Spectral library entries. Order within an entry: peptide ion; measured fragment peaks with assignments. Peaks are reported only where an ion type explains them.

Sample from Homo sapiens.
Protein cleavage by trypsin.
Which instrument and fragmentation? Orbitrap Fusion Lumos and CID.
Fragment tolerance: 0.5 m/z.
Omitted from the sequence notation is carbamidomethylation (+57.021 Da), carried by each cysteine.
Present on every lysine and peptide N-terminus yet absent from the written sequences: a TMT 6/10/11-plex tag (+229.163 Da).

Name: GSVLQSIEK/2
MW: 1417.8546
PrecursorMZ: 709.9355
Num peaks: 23
346.29 141 a2
374.25 359 b2
376.32 815 y1
445.32 306 a3
473.30 762 b3
505.37 723 y2
586.36 855 b4
618.40 372 y3
697.58 144 b5-17
701.13 999 p-18(2+)
705.45 174 y4
714.49 244 b5
783.51 109 b6-18
801.56 399 b6
815.55 165 y5-18
816.51 293 y5-17
833.58 681 y5
896.70 167 b7-18
914.64 319 b7
946.63 863 y6
1043.65 773 b8
1045.67 282 y7
1132.66 162 y8
Match confidence: high, 99%

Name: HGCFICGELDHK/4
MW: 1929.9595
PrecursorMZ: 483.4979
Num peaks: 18
292.67 147 b3(2+)
366.29 267 b4(2+)
376.28 71 y1
422.85 93 b5(2+)
424.28 33 b2
464.30 177 y6(2+)
513.36 44 y2
544.41 999 y7(2+)
584.28 115 b3
585.32 16 b3 M+1
595.90 69 b8(2+)
600.96 427 y8(2+)
628.45 27 y3
674.38 188 y9(2+)
710.01 59 b10(2+)
731.38 158 b4
732.30 32 b4 M+1
844.46 53 b5
Match confidence: high, 99%

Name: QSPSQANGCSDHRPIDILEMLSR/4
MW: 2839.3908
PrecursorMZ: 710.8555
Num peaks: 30
358.27 115 b1
427.31 75 b2-18
445.26 443 b2
494.05 68 y12(3+)
506.35 195 y4
593.93 72 y10(2+)
611.39 172 b4-18
629.37 271 b4
633.81 244 y16(3+)
635.33 275 y5
636.38 74 y5 M+1
660.70 883 b16(3+)
671.95 511 y11(2+)
695.49 300 y18(3+)
740.66 999 y12(2+)
748.44 163 y6
757.44 357 b5
758.42 72 b5 M+1
798.10 109 y13(2+)
841.67 422 y14(2+)
861.55 390 y7
862.57 86 y7 M+1
921.67 328 y15(2+)
941.23 69 y16-18(2+)
942.50 89 b7
950.16 896 y16(2+)
976.60 69 y8
1007.23 943 y17(2+)
1042.72 598 y18(2+)
1186.67 81 y10
Match confidence: high, 99%

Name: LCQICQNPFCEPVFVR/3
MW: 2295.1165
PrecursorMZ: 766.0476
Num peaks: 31
274.26 65 y2
403.24 69 y3-18
421.29 142 y3
452.77 76 b5(2+)
566.88 71 y9-18(2+)
573.84 539 b7(2+)
575.88 999 y9(2+)
617.39 377 y5
622.41 135 b8(2+)
631.35 136 b3
632.90 239 y10(2+)
695.93 200 b9(2+)
744.44 493 b4
745.30 65 b4 M+1
746.48 280 y6
840.43 87 b11(2+)
904.51 233 b5
906.55 431 y7
938.61 124 b13(2+)
1012.05 169 b14(2+)
1032.58 258 b6
1053.64 112 y8
1061.62 240 b15(2+)
1129.65 92 b7-17
1146.66 738 b7
1147.60 113 b7 M+1
1150.63 677 y9
1151.64 92 y9 M+1
1264.66 109 y10
1390.73 60 b9
1679.77 68 b11
Match confidence: high, 99%

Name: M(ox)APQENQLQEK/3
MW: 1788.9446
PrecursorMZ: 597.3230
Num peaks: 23
374.05 83 y4(2+)
376.34 264 y1
401.96 38 b5(2+)
448.31 58 b2
449.36 19 b2 M+1
458.78 30 b6(2+)
487.41 23 y2-18
505.40 311 y2
506.37 119 y2 M+1
523.13 646 b7(2+)
579.77 999 b8(2+)
615.40 41 y3-18
616.38 43 y3-17
617.38 15 y3-17 M+1
633.39 360 y3
643.27 31 b9(2+)
673.39 50 b4
708.31 401 b10(2+)
746.49 94 y4
802.43 54 b5
916.43 26 b6
1044.52 51 b7
1157.59 26 b8
Match confidence: high, 99%